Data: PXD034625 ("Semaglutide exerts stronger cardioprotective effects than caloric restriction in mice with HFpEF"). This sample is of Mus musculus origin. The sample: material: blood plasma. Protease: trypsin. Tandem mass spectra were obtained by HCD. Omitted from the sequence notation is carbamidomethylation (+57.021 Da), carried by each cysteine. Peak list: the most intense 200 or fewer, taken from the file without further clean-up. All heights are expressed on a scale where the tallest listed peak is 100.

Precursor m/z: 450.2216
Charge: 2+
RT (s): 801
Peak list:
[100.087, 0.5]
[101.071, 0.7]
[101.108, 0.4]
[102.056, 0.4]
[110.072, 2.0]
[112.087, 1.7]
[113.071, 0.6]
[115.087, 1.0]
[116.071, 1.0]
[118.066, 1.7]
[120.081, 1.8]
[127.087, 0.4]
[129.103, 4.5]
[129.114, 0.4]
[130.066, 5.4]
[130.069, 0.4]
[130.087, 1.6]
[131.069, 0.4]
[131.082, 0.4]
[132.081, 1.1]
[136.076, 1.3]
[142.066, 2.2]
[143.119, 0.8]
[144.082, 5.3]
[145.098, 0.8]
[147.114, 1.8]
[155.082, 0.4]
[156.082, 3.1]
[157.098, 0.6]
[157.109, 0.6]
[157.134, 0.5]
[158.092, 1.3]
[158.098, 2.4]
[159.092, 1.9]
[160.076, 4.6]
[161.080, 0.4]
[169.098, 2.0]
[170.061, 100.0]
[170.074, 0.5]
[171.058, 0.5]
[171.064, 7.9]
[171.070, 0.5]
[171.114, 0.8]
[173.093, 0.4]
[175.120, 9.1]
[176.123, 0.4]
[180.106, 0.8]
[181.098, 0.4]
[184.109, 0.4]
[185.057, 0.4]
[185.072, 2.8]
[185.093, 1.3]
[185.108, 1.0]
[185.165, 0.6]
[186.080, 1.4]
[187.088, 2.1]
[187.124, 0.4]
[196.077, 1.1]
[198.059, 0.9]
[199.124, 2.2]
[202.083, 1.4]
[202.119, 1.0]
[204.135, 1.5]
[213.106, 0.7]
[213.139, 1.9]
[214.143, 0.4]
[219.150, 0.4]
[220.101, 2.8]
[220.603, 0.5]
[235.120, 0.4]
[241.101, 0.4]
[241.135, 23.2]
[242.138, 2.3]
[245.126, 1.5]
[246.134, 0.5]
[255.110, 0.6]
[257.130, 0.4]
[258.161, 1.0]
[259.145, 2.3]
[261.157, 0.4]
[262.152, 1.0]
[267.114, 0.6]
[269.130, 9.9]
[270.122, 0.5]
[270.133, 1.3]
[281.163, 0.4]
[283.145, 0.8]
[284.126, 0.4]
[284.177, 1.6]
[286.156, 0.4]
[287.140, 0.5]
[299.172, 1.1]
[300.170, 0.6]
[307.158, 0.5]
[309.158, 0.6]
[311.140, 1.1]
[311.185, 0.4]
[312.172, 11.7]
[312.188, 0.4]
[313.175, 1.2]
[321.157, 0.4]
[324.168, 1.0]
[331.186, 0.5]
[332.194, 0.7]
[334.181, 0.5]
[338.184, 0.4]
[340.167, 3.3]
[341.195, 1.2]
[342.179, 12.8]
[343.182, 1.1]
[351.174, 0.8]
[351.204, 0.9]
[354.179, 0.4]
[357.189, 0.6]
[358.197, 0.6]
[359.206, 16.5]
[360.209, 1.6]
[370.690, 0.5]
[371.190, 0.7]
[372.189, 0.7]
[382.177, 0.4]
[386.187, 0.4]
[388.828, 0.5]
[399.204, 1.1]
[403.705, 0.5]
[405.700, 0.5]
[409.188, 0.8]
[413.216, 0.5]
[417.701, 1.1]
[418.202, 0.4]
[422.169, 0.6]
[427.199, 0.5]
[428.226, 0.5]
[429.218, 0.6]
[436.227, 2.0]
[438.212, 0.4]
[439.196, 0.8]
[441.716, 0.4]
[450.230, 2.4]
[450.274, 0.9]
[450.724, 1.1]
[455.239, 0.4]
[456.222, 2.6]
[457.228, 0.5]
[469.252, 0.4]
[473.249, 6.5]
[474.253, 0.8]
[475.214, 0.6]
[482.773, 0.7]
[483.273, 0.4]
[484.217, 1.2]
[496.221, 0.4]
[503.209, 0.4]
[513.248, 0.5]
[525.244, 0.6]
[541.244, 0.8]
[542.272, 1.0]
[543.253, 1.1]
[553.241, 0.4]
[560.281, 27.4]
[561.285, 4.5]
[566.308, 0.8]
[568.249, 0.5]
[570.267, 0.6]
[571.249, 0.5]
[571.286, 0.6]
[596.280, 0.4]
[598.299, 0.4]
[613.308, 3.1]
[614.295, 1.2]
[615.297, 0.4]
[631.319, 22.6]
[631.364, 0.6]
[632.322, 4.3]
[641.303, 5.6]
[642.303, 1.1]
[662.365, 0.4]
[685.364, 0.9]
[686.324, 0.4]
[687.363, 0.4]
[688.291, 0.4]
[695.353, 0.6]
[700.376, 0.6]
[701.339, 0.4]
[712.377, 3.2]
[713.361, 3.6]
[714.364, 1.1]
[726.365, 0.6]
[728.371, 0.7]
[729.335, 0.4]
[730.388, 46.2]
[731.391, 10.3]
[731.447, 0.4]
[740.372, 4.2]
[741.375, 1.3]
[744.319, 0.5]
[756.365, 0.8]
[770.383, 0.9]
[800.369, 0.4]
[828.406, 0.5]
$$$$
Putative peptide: unknown